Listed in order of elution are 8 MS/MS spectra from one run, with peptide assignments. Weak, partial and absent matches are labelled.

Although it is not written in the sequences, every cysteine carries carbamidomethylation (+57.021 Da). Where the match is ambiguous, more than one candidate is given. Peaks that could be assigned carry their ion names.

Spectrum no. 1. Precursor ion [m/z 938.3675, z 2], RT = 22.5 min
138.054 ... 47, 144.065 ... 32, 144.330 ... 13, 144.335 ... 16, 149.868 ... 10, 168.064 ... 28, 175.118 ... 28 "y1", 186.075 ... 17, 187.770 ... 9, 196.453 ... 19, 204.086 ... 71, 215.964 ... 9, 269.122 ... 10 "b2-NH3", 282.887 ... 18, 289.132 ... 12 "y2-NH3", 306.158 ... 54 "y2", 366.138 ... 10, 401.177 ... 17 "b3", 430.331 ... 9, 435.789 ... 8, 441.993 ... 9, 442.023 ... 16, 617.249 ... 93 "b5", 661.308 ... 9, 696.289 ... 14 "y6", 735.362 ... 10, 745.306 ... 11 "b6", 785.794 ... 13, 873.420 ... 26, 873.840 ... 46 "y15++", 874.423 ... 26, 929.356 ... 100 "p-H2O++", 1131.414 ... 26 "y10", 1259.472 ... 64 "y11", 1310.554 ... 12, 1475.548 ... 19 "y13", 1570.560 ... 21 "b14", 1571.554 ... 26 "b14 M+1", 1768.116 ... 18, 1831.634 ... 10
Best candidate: ERDTDQSGCMSSSEMR
Reliability: 0.90
Modifications: only the fixed ones; Molecular formula: C68H114N24O32S3; Bond coverage: 7 of 15; From protein: Calpain-2 catalytic subunit (LOC115597147, A0A671YMV5); Species: Sparus aurata; Precursor neutral mass: 1874.720 Da

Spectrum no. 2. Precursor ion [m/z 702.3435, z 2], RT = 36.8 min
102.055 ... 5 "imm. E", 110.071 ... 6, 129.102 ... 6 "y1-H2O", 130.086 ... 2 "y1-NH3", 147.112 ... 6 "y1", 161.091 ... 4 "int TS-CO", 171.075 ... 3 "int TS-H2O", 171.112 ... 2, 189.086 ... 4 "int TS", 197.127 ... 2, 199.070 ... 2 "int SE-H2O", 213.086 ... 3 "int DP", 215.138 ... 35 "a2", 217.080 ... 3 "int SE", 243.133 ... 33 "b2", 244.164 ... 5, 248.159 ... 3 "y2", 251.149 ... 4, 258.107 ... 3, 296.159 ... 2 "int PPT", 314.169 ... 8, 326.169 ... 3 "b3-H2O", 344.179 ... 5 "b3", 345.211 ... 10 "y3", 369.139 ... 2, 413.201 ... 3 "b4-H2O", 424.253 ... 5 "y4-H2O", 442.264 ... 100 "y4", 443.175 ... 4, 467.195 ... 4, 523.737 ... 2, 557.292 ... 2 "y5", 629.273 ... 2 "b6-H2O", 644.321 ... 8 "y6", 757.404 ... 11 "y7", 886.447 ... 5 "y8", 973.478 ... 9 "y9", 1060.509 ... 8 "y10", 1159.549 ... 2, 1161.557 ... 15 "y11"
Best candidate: LETSSELSDPPTK
Reliability: 0.90
Modifications: none; Molecular formula: C59H98N14O25; Bond coverage: 11 of 12; From protein: Protein FAM111A-like (LOC115594854, A0A671VMC5); Species: Sparus aurata; Precursor neutral mass: 1402.672 Da

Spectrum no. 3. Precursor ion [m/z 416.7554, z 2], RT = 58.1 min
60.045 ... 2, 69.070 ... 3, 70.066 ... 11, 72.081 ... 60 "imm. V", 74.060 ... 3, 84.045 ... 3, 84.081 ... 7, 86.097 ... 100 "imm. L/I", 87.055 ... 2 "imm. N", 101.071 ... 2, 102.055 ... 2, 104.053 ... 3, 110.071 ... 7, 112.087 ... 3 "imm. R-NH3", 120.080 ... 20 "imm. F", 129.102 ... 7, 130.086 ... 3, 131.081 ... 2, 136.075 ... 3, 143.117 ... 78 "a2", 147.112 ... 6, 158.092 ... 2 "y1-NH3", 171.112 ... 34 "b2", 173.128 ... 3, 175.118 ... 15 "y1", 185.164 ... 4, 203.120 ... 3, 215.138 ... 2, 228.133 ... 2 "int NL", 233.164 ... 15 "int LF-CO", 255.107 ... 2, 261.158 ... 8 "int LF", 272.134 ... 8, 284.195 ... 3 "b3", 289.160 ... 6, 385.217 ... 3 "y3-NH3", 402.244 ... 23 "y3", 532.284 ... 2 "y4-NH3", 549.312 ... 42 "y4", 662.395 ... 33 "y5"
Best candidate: AVLFNLR
Reliability: 0.65
Also possible: GIFLLNR (0.20); AVLFLNR (0.05)
Precursor neutral mass: 831.496 Da

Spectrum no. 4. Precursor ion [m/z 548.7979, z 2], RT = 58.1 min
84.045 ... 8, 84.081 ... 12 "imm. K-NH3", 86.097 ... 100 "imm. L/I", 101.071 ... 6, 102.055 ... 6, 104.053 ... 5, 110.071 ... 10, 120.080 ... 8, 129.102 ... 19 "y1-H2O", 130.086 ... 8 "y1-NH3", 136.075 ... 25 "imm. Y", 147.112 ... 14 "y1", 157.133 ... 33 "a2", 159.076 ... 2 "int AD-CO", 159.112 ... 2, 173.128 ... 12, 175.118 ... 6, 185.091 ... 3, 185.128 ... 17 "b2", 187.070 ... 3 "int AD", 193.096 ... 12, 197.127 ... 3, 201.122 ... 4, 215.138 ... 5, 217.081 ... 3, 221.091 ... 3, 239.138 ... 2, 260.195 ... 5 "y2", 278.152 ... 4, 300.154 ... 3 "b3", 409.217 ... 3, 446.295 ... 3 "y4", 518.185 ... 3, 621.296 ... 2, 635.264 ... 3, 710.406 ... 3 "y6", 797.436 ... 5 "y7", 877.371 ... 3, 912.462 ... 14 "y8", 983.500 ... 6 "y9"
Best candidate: LADSYTSVIK
Reliability: 0.99
Modifications: none; Molecular formula: C49H81N11O17; Bond coverage: 7 of 9; From protein: CTP synthase (CTPS1, A0A671WKC8); Species: Sparus aurata; Precursor neutral mass: 1095.581 Da

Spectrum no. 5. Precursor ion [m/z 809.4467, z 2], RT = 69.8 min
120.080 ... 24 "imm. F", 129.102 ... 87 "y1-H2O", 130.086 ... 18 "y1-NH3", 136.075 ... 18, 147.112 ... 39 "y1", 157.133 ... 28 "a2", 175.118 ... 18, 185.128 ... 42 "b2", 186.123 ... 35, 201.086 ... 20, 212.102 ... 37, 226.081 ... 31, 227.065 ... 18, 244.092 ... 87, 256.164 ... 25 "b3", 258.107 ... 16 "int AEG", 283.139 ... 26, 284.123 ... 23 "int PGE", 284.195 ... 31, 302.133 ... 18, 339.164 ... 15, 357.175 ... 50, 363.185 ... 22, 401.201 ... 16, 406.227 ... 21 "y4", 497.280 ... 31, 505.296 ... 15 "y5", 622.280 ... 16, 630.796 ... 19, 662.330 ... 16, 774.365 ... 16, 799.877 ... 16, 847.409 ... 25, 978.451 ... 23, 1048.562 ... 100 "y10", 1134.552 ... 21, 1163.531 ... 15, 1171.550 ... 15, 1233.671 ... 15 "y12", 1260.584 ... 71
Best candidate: ALAEGKPGELFVGTTK
Reliability: 0.90
Modifications: none; Molecular formula: C73H120N18O23; Bond coverage: 7 of 15; From protein: EMAP like 2 (EML2, A0A671WED7); Species: Sparus aurata; Precursor neutral mass: 1616.879 Da
Further peaks fit a co-eluting peptide: QDLPNAMNAAEVTDK, charge 2, m/z 808.88; its peaks: b2 244.09, b3 357.18, y3 363.19, y6 662.33, y8 847.41, y9 978.45, y11 1163.53, y12 1260.58

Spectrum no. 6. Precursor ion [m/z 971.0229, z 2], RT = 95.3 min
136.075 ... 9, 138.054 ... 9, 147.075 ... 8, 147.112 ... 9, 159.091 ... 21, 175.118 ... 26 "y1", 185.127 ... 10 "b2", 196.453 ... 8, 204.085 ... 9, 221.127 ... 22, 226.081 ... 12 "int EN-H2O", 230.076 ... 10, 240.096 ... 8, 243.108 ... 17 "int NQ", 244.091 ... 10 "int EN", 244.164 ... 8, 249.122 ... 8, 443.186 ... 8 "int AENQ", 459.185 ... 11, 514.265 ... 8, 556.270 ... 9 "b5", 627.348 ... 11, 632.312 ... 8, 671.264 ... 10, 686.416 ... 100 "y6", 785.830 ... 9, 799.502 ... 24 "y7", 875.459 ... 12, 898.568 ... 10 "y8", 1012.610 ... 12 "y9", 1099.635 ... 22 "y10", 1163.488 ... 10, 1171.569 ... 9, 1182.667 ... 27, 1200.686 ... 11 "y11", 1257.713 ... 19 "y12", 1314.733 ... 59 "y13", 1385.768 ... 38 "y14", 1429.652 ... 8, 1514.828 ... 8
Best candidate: IAENQAGGTSNVLPSTLLR
Reliability: 0.99
Modifications: none; Molecular formula: C82H141N25O29; Bond coverage: 11 of 18; From protein: Proline and serine rich 2 (A0A671Y7R1); Species: Sparus aurata; Precursor neutral mass: 1940.031 Da

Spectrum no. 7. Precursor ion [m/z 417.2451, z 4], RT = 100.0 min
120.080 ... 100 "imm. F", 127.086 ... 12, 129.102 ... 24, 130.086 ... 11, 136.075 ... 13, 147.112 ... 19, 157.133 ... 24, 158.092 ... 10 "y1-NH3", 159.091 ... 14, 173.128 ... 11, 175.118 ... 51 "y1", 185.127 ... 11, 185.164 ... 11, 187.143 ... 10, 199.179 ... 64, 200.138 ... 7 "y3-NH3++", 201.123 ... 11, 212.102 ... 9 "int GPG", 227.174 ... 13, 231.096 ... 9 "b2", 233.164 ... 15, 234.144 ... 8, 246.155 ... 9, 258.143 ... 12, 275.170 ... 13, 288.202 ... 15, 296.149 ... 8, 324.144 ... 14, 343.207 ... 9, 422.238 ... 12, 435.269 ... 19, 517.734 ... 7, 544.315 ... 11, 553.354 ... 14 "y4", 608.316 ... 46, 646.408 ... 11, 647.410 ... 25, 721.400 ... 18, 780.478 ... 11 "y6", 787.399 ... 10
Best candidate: TEIAGPGFINIHLKR
Reliability: 0.90
Modifications: none; Molecular formula: C76H124N22O20; Bond coverage: 4 of 14; From protein: Arginine--tRNA ligase, cytoplasmic (RARS1, A0A671U902); Species: Sparus aurata; Precursor neutral mass: 1664.951 Da

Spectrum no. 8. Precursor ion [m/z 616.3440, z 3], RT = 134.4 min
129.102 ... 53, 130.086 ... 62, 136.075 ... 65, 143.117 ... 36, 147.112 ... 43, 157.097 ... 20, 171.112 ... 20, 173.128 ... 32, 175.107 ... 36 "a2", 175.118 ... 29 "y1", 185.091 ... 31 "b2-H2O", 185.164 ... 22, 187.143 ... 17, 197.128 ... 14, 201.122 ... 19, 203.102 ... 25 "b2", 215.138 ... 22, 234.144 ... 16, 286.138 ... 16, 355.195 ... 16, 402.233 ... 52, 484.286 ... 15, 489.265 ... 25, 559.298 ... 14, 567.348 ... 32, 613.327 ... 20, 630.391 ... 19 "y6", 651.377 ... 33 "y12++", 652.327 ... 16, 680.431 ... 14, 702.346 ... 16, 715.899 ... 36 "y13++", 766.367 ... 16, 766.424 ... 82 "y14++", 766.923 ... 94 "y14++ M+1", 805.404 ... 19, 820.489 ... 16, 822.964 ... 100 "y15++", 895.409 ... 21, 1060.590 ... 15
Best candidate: TTLTESLRDSLGATLLR
Reliability: 0.90
Modifications: none; Molecular formula: C78H139N23O28; Bond coverage: 6 of 16; From protein: UMP-CMP kinase 2, mitochondrial (CMPK2, A0A671YWW9); Species: Sparus aurata; Precursor neutral mass: 1846.010 Da
Further peaks fit a co-eluting peptide: LPSGLVIASLENYSPASK, charge 3, m/z 616.00; its peaks: y1 147.11, y2 234.14, b4 355.20, y4 402.23, y5 489.27, b6 567.35, y6 652.33, b7 680.43, y7 766.37, y8 895.41

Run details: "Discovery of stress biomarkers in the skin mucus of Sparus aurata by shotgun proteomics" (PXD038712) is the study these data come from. The sample originates from Sparus aurata. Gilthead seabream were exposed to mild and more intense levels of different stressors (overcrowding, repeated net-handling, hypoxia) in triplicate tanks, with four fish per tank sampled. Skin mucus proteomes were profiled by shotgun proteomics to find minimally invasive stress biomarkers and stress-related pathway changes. Protease used: trypsin. Spectrometer: Q Exactive.